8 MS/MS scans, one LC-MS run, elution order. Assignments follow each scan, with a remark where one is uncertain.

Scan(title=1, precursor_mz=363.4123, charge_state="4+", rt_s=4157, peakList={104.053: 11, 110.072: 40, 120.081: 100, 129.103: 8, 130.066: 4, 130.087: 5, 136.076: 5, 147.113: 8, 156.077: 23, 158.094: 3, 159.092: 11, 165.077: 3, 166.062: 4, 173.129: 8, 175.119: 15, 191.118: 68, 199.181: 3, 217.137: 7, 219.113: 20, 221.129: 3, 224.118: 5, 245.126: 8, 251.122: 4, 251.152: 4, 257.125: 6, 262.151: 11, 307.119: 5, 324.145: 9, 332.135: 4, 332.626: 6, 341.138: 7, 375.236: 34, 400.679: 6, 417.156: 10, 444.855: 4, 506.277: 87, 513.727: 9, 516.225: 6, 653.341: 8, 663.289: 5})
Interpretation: TWHPEHFVC[Carbamidomethyl]TH (95%)
Ions assigned:
Imm-F: 120.08
Imm-H: 110.07
y(1): 156.08
Imm-W: 159.09
y(3): 417.16
y(8)^2: 513.73
y(4): 516.23
y(6)^2: 400.68
y(2): 257.13
y(5): 663.29

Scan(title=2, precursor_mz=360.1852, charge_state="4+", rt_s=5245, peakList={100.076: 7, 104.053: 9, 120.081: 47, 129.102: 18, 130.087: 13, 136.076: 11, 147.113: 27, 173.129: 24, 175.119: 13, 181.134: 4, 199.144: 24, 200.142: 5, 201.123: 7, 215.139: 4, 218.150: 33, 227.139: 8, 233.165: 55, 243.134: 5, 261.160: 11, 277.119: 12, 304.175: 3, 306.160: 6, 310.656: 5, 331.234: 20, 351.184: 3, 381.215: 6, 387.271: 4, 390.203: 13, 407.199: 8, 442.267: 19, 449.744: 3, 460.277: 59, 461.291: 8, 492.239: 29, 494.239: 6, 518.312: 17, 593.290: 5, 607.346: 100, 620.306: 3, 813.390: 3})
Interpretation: IDHK[Carbamidomethyl]FDLMYAK (15%) / IDH[Carbamidomethyl]KFDLMYAK (5%) / LDH[Carbamidomethyl]KFDLMYAK (5%) / [Carbamidomethyl]-IDHKFDLMYAK (5%) / another sequence or form (70%)
Ions assigned, assuming the first:
Imm-F: 120.08
y(2): 218.15
y(1): 147.11
y(1)-H2O: 129.10
y(1)-NH3: 130.09
Imm-Y: 136.08
Imm-M: 104.05
b(6)^2: 407.20
a(2): 201.12
y(3): 381.22
b(6): 813.39

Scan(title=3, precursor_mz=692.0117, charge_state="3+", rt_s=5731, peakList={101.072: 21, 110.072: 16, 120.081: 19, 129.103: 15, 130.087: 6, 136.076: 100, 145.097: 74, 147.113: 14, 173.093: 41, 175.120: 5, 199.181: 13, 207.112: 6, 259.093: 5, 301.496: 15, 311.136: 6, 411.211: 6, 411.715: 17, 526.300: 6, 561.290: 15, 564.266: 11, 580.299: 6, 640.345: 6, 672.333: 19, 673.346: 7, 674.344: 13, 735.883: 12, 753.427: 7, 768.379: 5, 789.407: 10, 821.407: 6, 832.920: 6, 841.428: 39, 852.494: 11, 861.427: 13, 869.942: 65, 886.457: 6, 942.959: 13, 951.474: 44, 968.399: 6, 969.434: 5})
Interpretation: TAYGPNGMNK[Carbamidomethyl]MVINHLEK (65%) / another sequence or form (35%)
Ions assigned:
Imm-Y: 136.08
a(2): 145.10
y(15)^2: 869.94
y(16)^2: 951.47
b(2): 173.09
y(14)^2: 841.43
Imm-H: 110.07
y(1)-H2O: 129.10
y(1): 147.11
y(16)-NH3^2: 942.96
y(15)-NH3^2: 861.43
y(12)^2: 735.88
y(7): 852.49
y(6): 753.43
y(14)-NH3^2: 832.92
y(5): 640.35
y(1)-NH3: 130.09
y(4): 526.30
y(15)^3: 580.30

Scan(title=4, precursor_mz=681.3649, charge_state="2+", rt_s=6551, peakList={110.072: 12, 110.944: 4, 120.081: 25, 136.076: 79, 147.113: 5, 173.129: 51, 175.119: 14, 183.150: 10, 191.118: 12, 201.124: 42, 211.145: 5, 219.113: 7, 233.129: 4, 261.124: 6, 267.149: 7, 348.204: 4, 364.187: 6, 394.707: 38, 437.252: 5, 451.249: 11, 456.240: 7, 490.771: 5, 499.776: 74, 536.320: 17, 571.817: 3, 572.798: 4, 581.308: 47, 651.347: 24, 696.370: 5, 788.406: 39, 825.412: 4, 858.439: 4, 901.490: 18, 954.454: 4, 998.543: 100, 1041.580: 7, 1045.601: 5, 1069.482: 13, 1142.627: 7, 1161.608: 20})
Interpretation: SIYPLHDVYVR (99%)
Ions assigned:
y(8): 998.54
Imm-Y: 136.08
y(8)^2: 499.78
a(2): 173.13
y(9)^2: 581.31
b(2): 201.12
y(6): 788.41
y(6)^2: 394.71
y(5): 651.35
y(9): 1161.61
y(7): 901.49
y(4): 536.32
y(1): 175.12
Imm-H: 110.07
y(7)^2: 451.25
int(PL-CO): 183.15
int(YP): 261.12
b(3): 364.19
int(PL): 211.15
y(8)-H2O^2: 490.77
y(3): 437.25
int(YP-CO): 233.13
int(PLH): 348.20
y(9)-NH3^2: 572.80

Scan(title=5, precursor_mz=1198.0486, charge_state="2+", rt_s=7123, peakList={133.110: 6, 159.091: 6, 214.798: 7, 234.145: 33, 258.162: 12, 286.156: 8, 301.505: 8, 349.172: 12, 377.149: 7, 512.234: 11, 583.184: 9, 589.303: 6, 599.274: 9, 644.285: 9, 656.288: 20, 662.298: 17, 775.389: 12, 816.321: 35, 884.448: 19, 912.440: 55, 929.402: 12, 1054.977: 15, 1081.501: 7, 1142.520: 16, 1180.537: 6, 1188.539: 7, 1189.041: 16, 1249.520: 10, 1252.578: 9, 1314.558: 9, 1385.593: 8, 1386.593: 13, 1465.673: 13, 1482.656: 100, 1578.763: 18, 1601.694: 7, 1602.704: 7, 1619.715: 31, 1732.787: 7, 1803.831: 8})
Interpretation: WVSSMAIHPAGDNVIC[Carbamidomethyl]GSYDSK selected as M+1 (99%)
Source protein: Ribosome biogenesis protein BOP1 (BOP1, A0A8V0XXH1)
Protein positions: 702-723
Ions assigned:
y(14): 1482.66
b(8): 912.44
y(7): 816.32
y(2): 234.15
y(15): 1619.72
y(6): 656.29
a(8): 884.45
b(15): 1578.76
b(6): 662.30
p-NH3^2: 1189.04
y(10): 1142.52
y(20)^2: 1054.98
b(14): 1465.67
y(13)+i: 1386.59
y(3): 349.17
a(2): 258.16
b(7): 775.39
y(8): 929.40
y(4): 512.23
y(12): 1314.56
b(12): 1252.58
y(5): 599.27
b(6)-H2O: 644.29
b(2): 286.16
y(17): 1803.83
y(13): 1385.59
int(SSMA): 377.15
y(15)-NH3: 1602.70
p-H2O^2: 1188.54
y(16): 1732.79
y(15)-H2O: 1601.69
Imm-W: 159.09

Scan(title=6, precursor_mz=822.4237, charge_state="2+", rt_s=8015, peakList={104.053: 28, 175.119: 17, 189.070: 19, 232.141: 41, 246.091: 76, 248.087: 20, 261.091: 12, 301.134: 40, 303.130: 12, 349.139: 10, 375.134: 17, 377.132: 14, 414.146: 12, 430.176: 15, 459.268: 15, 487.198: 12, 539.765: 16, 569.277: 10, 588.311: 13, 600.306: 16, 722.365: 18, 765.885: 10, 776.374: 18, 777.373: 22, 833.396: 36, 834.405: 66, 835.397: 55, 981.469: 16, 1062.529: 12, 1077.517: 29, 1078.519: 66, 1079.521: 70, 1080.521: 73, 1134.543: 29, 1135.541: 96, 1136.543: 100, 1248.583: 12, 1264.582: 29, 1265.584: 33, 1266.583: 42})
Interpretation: ISPFHDIPLYADAGK (60%) / RKPSC[Carbamidomethyl]FGFRFWR (15%) / another sequence or form (25%)
More than one peptide fits the precursor and some of the fragments.
Ions assigned, assuming the first:
y(13)^2: 722.37
y(11)^2: 600.31
y(10): 1062.53
y(14)^2: 765.89

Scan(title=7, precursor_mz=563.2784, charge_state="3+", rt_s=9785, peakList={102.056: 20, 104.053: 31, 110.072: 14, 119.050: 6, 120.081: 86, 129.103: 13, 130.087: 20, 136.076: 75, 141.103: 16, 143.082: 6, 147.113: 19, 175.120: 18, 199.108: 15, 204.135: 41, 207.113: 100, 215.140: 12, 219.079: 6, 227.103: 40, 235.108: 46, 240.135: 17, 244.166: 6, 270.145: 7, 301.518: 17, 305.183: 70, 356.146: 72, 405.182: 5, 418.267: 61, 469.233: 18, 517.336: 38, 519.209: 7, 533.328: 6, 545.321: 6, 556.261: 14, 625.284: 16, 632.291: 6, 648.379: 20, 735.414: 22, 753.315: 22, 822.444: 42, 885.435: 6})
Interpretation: none found

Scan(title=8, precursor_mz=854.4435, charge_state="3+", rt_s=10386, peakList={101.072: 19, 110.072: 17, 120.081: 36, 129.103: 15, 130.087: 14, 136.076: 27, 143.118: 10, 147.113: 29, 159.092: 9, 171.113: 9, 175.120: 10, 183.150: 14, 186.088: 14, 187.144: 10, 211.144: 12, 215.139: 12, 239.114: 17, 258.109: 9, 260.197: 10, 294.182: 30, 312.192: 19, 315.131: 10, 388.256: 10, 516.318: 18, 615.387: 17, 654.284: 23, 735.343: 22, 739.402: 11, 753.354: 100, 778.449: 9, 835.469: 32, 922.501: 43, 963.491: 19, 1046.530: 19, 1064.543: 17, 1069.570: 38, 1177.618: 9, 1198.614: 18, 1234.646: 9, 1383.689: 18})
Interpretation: THTQDAVPLTLGQEFSGYVQQIK selected as M+1 (99%)
Source protein: Fumarate hydratase, mitochondrial (FH, A0A8V0Y9B0)
Protein positions: 231-253
Ions assigned:
b(7): 753.35
y(8): 922.50
y(9): 1069.57
Imm-F: 120.08
y(7): 835.47
int(PLT-H2O): 294.18
y(1): 147.11
Imm-Y: 136.08
b(6): 654.28
b(7)-H2O: 735.34
b(9): 963.49
Imm-Q: 101.07
b(10)-H2O: 1046.53
int(PLT): 312.19
y(4): 516.32
y(10): 1198.61
y(12): 1383.69
b(2): 239.11
Imm-H: 110.07
y(5): 615.39
b(10): 1064.54
y(1)-H2O: 129.10
int(PL-CO): 183.15
y(1)-NH3: 130.09
int(GQ): 186.09
int(LT): 215.14
int(PL): 211.14
y(2): 260.20
y(3): 388.26
int(AV-CO): 143.12
int(QDA): 315.13
int(LT-CO): 187.14
b(12): 1234.65
int(QE): 258.11
b(11): 1177.62
y(6): 778.45
int(AV): 171.11

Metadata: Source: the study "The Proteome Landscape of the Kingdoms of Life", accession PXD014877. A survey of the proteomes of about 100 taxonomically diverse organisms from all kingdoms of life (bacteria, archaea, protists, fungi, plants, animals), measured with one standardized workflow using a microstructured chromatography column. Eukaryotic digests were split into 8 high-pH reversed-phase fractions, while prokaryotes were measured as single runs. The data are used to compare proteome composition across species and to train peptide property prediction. Experimental condition: organism: Gallus gallus; fraction: high-pH fraction 7. Digestion was done with trypsin. Acquisition details: instrument Q Exactive, fragmentation HCD.